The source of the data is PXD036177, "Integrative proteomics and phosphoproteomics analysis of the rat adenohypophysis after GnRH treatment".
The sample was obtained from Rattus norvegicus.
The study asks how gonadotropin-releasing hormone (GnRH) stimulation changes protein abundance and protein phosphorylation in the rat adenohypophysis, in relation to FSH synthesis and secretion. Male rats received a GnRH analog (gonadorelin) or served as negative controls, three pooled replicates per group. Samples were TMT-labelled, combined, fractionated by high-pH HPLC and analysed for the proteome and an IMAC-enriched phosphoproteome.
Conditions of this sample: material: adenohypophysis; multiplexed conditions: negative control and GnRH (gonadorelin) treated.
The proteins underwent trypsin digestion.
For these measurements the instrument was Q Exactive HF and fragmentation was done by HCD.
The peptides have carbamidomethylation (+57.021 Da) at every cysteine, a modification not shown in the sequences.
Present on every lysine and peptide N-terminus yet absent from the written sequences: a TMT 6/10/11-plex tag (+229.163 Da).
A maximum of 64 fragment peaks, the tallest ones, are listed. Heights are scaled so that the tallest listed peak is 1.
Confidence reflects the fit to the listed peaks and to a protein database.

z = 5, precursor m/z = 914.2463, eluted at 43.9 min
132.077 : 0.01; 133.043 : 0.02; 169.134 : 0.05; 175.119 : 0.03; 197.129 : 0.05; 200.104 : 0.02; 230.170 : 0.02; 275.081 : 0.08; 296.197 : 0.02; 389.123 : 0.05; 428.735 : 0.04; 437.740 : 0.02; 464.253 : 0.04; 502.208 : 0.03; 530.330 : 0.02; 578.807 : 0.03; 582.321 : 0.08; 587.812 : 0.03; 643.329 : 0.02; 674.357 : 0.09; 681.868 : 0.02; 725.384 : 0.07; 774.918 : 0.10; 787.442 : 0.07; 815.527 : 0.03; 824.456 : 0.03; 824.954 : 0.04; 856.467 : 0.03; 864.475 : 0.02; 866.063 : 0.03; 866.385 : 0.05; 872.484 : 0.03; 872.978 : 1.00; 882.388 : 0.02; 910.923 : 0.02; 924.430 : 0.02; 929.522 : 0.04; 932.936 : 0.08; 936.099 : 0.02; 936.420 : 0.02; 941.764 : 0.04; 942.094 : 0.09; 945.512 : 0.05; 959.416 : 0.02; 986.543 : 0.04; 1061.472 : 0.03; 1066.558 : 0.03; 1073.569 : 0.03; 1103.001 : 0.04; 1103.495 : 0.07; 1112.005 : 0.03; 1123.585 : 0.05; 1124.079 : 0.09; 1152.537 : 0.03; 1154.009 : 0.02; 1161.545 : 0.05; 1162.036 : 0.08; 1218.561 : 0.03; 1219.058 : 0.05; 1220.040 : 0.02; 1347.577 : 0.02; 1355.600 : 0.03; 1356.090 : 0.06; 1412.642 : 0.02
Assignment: LESDISAQTEYCHTPCTVNCNIPVVSGKECEEIIR, confident, 99%
Molecular formula: C186[13C]8H314N50[15N]2O66S4
Calculated monoisotopic mass: 4566.1905 Da
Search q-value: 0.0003
Species: Rattus norvegicus
Measured neutral mass: 4566.195 Da
Matched peaks: 133.043 immonium C(cam), 169.134 internal PV-CO, 175.119 y(1)+, 197.129 internal PV, 200.104 internal AQ, 230.170 intact tag, 275.081 internal NC, 296.197 internal PVV, 389.123 internal NCN, 502.208 internal NCNI, 530.330 y(4)+, 582.321 y(13)+++, 674.357 b(4)+, 681.868 y(9)++, 725.384 y(10)++, 774.918 y(11)++, 787.442 b(5)+, 824.456 y(12)++, 824.954 y(12)++ isotope, 856.467 b(6)-H2O+, 872.978 y(13)++, 924.430 b(14)-NH3++, 929.522 y(14)++, 932.936 b(14)++, 945.512 b(7)+, 986.543 y(15)++, 1061.472 b(16)++, 1066.558 y(16)++, 1073.569 b(8)+, 1103.001 b(17)-H2O++, 1103.495 b(17)-NH3++, 1112.005 b(17)++, 1123.585 y(17)++, 1124.079 y(17)++ isotope, 1152.537 b(18)-H2O++, 1161.545 b(18)++, 1218.561 b(19)++, 1219.058 b(19)++ isotope, 1355.600 b(21)++, 1356.090 b(21)++ isotope